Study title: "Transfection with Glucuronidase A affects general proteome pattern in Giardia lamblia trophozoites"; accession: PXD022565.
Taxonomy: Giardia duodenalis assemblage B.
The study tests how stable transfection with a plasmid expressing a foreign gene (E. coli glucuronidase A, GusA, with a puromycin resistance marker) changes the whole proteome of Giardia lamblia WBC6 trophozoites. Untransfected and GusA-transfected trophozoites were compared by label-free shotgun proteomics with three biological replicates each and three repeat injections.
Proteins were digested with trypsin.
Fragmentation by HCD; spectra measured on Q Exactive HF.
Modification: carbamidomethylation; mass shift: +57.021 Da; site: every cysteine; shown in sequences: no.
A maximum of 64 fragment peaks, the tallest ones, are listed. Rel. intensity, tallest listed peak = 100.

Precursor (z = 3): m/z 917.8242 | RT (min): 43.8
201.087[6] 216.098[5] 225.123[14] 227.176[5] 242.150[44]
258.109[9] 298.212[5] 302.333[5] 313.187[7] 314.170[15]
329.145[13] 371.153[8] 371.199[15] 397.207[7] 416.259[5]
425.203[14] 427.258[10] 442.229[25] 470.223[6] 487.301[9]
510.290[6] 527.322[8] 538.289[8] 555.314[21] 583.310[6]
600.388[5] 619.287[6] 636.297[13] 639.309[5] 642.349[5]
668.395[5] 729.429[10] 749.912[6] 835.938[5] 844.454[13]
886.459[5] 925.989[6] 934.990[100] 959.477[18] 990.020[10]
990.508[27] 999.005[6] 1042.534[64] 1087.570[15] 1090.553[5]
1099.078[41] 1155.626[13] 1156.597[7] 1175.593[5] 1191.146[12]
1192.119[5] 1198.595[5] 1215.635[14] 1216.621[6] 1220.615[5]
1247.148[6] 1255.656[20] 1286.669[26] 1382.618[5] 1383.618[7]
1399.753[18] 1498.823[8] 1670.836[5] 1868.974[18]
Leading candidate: LQEALLSQPTGDVLAQKDDEIAQLR
Estimated probability: 0.99
Alternatives: none in contention
PTMs: none | Chemical formula: C118H199N33O42 | Mass error: +2.1 ppm | Intensity explained: 87% | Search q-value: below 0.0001 | Residues the ladder does not order: L1-Q2, G11-D12, Q23-R25
Annotated peaks: 201.087 internal EA | 216.098 internal SQ | 225.123 b2-NH3 | 227.176 internal LL | 242.150 b2 | 258.109 internal QE | 298.212 internal ALL | 313.187 internal LAQ | 314.170 internal EAL | 329.145 internal QEA | 371.153 internal PTGD | 416.259 y3 | 425.203 b4-NH3 | 427.258 internal EALL | 442.229 b4 | 470.223 internal PTGDV | 487.301 y4 | 527.322 a5 | 538.289 b5-NH3 | 555.314 b5 | 583.310 internal PTGDVL | 600.388 y5 | 668.395 b6 | 729.429 y6 | 749.912 y13 2+ | 835.938 y15 2+ | 844.454 y7 | 886.459 y16 2+ | 925.989 y17-H2O 2+ | 934.990 y17 2+ | 959.477 y8 | 990.020 y18-H2O 2+ | 990.508 y18-NH3 2+ | 999.005 y18 2+ | 1042.534 y19 2+ | 1087.570 y9 | 1090.553 y20-NH3 2+ | 1099.078 y20 2+ | 1155.626 y21 2+ | 1191.146 y22 2+ | 1198.595 y10-NH3 | 1215.635 y10 | 1247.148 y23-NH3 2+ | 1255.656 y23 2+ | 1286.669 y11 | 1399.753 y12 | 1498.823 y13 | 1868.974 y17